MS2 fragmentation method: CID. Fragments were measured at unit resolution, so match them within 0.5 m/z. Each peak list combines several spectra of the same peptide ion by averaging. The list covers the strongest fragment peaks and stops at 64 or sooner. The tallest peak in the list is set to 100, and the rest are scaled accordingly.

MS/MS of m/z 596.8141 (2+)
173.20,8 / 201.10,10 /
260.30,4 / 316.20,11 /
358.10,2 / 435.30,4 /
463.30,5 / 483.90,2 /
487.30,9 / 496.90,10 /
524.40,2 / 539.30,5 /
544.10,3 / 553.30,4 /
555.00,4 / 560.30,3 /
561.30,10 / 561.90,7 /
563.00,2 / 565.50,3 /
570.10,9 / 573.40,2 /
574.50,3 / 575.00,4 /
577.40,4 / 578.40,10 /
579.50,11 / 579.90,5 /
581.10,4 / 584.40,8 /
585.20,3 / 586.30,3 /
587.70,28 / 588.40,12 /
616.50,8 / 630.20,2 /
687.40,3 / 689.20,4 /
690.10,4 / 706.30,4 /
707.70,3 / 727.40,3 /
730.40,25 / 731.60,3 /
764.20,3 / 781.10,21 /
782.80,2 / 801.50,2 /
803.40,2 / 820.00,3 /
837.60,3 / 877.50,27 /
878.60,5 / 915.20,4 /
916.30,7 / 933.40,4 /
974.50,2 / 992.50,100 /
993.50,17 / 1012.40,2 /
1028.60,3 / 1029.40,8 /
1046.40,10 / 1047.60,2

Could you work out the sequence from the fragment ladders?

The precursor, m/z 596.8141 with charge state 2+, has neutral mass 1191.614 Da.

y ladder from the C-terminus, baseline water + proton = 19.018:
y2 260.30: +241.28 = perhaps K/Q + L/I (order unknown)
y4 487.30: +227.00 = perhaps A + R, or K/Q + V, or L/I + N (order unknown)
y5 616.50: +129.20 = E
y6 730.40: +113.90 = N
y7 877.50: +147.10 = F
y8 992.50: +115.00 = D
From the last y ion to the intact peptide (MH+): 200.12 = perhaps A + E, or C + P, or L/I + S, or T + V (order unknown)

With a proton (1.007) as the starting point, the b ladder from the N-terminus reads:
b2 201.10: +200.09 = perhaps A + E, or C + P, or L/I + S, or T + V (order unknown)
b3 316.20: +115.10 = D
b4 463.30: +147.10 = F
b5 577.40: +114.10 = N
b6 706.30: +128.90 = E
b8 933.40: +227.10 = perhaps A + R, or K/Q + V, or L/I + N (order unknown)
b9 1046.40: +113.00 = L/I
Remaining mass between the last b ion and MH+ - H2O: 128.21 = K/Q

Together the steps give <gap 200.09>DFNE<gap 227.10>L(K/Q), with each open stretch written as its mass. Any L could be I.

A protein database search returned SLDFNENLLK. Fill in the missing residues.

SL weighs 200.116, for the gap of 200.09.
NL weighs 227.127, for the gap of 227.10.
The whole peptide comes to 1191.614 Da, against 1191.614 measured.

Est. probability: 0.99
Annotation: 992.50 [y8]; 587.70 [prec-H2O(2+)]; 877.50 [y7]; 730.40 [y6]; 993.50 [y8 13C]; 316.20 [b3]; 1046.40 [b9]; 496.90 [y8(2+)]; 201.10 [b2]; 487.30 [y4]; 616.50 [y5]; 1029.40 [b9-NH3]; 173.20 [a2]; 463.30 [b4]; 878.60 [y7 13C]; 260.30 [y2]; 933.40 [b8]; 435.30 [a4]; 689.20 [b6-NH3]; 577.40 [b5]; 706.30 [b6]; 553.30 [y9(2+)]; 1028.60 [b9-H2O]; 731.60 [y6 13C]; 560.30 [b5-NH3]; 803.40 [b7-NH3]; 974.50 [y8-H2O]; 1047.60 [b9 13C]